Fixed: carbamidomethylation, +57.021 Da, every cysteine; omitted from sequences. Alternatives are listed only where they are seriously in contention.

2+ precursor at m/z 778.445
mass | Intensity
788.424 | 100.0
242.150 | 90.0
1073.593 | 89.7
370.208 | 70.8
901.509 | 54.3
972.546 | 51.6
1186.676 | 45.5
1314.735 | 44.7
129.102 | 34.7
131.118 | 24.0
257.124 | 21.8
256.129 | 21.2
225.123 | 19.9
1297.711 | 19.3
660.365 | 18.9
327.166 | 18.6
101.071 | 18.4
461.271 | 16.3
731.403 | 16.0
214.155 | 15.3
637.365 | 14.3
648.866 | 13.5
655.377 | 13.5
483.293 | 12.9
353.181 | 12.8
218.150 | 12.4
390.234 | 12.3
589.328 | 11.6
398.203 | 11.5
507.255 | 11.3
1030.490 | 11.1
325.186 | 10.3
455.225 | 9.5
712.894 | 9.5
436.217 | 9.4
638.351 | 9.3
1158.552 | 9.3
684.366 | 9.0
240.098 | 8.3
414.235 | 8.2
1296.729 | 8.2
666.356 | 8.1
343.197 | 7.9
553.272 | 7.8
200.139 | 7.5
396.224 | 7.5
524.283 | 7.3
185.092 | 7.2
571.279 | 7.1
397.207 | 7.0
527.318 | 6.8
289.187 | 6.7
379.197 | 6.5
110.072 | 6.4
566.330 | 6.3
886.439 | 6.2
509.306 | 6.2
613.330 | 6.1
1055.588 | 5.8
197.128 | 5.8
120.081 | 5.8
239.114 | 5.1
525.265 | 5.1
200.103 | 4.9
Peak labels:
* 218.150 = y2 +KA
* 289.187 = y3 +A
* 390.234 = y4 +T
* 461.271 = y5 +A
* 589.328 = y6 +Q
* 660.365 = y7 +A
* 731.403 = y8 +A
* 788.424 = y9 +G
* 901.509 = y10 +L
* 972.546 = y11 +A
* 1073.593 = y12 +T
* 1186.676 = y13 +L
* 1314.735 = y14 +Q
* 242.150 = b2 +IQ
* 370.208 = b3 +Q
* 483.293 = b4 +L
* 655.377 = b6 +TA
* 200.139 = y2-H2O
* 1055.588 = y12-H2O
* 1296.729 = y14-H2O
* 1297.711 = y14-NH3
* 648.866 = y14-H2O(2+)
* 712.894 = y15-H2O(2+)
* 225.123 = b2-NH3
* 353.181 = b3-NH3
* 566.330 = b5-H2O
* 637.365 = b6-H2O
* 638.351 = b6-NH3
* 214.155 = a2
* 200.103 = internal-AQ
* 257.124 = internal-QQ
* 325.186 = internal-QLT-H2O
* 343.197 = internal-QLT
* 414.235 = internal-QLTA
* 101.071 = imm. Q
Ranking:
1. IQQLTALGAAQATAKA 99%
Modified residues: none | Formula: C67H118N20O22 | Backbone bonds with an ion: 13 of 15 | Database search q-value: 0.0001 | Protein match: Prefoldin subunit 5 (PFDN5, Q99471) | Position in protein: 139-154 | Residues whose order the peaks leave open: I1-Q2, K15-A16

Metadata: The analysed material came from Homo sapiens. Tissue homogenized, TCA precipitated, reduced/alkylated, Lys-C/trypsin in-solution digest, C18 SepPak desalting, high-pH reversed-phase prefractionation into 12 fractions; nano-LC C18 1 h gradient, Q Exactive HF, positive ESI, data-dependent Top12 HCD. Sample details: material: right atrium biopsy; clinical group: mitral valve regurgitation; fraction: 5. Digest: trypsin. Fragmentation = HCD.